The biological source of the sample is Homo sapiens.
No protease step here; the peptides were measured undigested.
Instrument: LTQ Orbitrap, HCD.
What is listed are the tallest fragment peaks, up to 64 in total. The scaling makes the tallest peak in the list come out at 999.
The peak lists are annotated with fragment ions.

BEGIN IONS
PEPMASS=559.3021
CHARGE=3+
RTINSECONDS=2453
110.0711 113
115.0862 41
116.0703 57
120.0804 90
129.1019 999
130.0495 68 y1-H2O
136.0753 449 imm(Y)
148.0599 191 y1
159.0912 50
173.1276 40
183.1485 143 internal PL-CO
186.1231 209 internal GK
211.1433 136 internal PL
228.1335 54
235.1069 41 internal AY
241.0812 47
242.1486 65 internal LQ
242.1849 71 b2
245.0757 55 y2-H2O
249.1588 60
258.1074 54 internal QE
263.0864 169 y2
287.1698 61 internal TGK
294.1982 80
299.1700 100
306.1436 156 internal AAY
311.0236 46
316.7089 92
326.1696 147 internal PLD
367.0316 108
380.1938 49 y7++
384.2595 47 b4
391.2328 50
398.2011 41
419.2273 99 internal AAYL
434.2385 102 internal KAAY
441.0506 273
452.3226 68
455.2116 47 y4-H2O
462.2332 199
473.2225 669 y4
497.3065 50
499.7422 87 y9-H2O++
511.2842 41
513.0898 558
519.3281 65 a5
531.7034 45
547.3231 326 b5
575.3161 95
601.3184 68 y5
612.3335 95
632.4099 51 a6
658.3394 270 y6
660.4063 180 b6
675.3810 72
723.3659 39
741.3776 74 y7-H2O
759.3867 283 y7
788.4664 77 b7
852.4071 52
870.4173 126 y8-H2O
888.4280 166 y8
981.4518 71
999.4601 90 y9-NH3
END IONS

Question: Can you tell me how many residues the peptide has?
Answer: It contains 15 residues.

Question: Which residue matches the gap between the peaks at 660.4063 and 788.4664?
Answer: The step is 128.0601; glutamine (Q) has residue mass 128.0586 and matches it.

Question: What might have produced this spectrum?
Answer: IKAAYLQETGKPLDE
Confidence in the match: 99%

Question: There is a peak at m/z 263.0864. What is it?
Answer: Peak at m/z 263.0864, assigned y2: the last 2 residues (DE), charge 1+.

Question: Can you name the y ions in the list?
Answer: y1, y2, y4, y5, y6, y7 and y8.

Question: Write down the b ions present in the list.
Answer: b2, b4, b5, b6 and b7.

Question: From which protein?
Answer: Annexin A1 (ANXA1, P04083), residues 80 to 94.